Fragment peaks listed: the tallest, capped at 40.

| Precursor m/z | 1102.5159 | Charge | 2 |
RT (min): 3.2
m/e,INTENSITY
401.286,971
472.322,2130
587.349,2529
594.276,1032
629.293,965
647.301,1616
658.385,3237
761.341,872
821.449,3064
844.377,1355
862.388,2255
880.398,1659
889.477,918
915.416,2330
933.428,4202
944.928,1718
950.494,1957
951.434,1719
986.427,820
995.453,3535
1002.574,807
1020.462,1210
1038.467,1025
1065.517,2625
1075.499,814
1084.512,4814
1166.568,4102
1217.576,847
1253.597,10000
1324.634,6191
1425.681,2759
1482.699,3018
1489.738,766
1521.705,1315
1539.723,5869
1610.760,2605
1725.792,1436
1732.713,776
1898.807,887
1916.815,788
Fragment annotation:
ion	m/z
y3 +IIR	401.286
y4 +A	472.322
y5 +D	587.349
y6 +A	658.385
y7 +Y	821.449
y8 +E	950.494
y9 +D	1065.517
y10 +T	1166.568
y11 +S	1253.597
y12 +A	1324.634
y13 +T	1425.681
y14 +G	1482.699
y15 +G	1539.723
y16 +A	1610.760
y17 +D	1725.792
y18++ +Y	944.928
y19++ +T	995.453
b5	594.276
b9	880.398
b10 +A	951.434
b11 +S	1038.467
b17	1732.713
y15-H2O	1521.705
b6-H2O	647.301
b8-H2O	761.341
b9-H2O	862.388
b10-H2O	933.428
b11-H2O	1020.462
b19-H2O	1898.807
Match: TLTYDAGGTASTDEYADAIIR
Estimated confidence: 99%
Modified residues: none | Elemental formula: C94H146N24O37 | Monoisotopic mass: 2203.0281 Da | Cleavages seen: 17 of 20 | Neutral mass: 2203.017 Da

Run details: The protease used was trypsin. MS instrument: LTQ Orbitrap Velos | fragmentation: CID.